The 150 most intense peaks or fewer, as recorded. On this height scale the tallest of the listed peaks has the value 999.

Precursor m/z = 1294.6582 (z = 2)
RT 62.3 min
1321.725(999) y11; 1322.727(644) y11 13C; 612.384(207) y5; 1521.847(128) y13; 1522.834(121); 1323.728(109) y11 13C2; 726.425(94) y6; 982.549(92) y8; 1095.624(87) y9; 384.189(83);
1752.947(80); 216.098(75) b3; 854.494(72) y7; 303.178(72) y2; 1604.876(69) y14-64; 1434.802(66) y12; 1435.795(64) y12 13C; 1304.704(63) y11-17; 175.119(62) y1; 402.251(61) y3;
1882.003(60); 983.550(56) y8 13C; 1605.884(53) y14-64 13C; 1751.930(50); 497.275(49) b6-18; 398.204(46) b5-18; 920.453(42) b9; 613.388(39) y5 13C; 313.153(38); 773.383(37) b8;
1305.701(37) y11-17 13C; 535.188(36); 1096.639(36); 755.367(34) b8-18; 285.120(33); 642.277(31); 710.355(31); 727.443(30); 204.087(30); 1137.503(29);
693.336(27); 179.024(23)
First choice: SGALSVEEFM[Oxidation]SLPELQQNPLVQR
Estimated probability: 99%
Alternative assignments: n/a
Molecular formula: C112H182N30O38S
Error: +2.6 ppm
Share of listed intensity explained: 82%
Cleavages seen: 14 of 22
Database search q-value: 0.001
Observed mass: 2587.302 Da
Stretches of unproven order: S1-A3, L4-E8, P13-E14, P19-L20

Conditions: Experimental condition: organism: Pseudodiploria clivosa; material: coral nubbin (tissue with skeleton). Digestion protease: trypsin. Acquisition instrument: Orbitrap Fusion Lumos.